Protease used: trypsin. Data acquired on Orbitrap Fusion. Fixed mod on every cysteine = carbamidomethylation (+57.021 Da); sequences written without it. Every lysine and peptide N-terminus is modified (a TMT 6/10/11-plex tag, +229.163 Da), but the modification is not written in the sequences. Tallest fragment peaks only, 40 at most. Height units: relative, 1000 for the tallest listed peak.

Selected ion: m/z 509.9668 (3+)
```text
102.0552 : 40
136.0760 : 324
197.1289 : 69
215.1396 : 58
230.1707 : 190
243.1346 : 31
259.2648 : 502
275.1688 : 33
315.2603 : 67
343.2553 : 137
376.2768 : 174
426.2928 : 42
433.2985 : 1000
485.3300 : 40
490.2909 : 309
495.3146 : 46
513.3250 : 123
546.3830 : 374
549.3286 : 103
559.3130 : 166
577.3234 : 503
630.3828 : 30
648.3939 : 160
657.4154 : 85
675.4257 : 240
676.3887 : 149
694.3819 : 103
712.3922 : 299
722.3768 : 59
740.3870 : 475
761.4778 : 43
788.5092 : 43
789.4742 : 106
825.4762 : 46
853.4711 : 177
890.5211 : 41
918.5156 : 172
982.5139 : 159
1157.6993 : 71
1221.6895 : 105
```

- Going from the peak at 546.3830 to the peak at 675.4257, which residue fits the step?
  It works out to 129.0427, which fits glutamate (E) (residue mass 129.0426).

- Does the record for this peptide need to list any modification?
  Yes. To be listed: oxidation on M2.

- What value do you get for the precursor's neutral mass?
  Neutral mass = 3 × (m/z − 1.00728) = 1526.879 Da.

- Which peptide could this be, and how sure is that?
  1. IM[+15.9949]SYIEIGK | confident

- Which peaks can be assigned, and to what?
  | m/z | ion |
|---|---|
| 433.2985 | y2 |
| 577.3234 | b3 |
| 740.3870 | b4 |
| 546.3830 | y3 |
| 136.0760 | Imm-Y |
| 490.2909 | b2 |
| 712.3922 | a4 |
| 675.4257 | y4 |
| 230.1707 | cleaved tag |
| 853.4711 | b5 |
| 376.2768 | y1 |
| 918.5156 | b6-CH4SO |
| 559.3130 | b3-H2O |
| 982.5139 | b6 |
| 676.3887 | b4-CH4SO |
| 343.2553 | b1 |
| 513.3250 | b3-CH4SO |
| 789.4742 | b5-CH4SO |
| 549.3286 | a3 |
| 657.4154 | y4-H2O |
| 315.2603 | a1 |
| 722.3768 | b4-H2O |
| 215.1396 | int. IE-CO |
| 825.4762 | a5 |
| 788.5092 | y5 |
| 426.2928 | b2-CH4SO |
| 102.0552 | Imm-E |
| 243.1346 | int. IE |

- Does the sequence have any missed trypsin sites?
  None present.

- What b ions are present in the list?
  b1, b2, b3, b4, b5 and b6.

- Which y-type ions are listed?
  y1, y2, y3, y4 and y5.

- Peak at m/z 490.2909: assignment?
  Ion: b2. m/z: 490.2909. Corresponds to the first 2 residues (IM), charge 1+.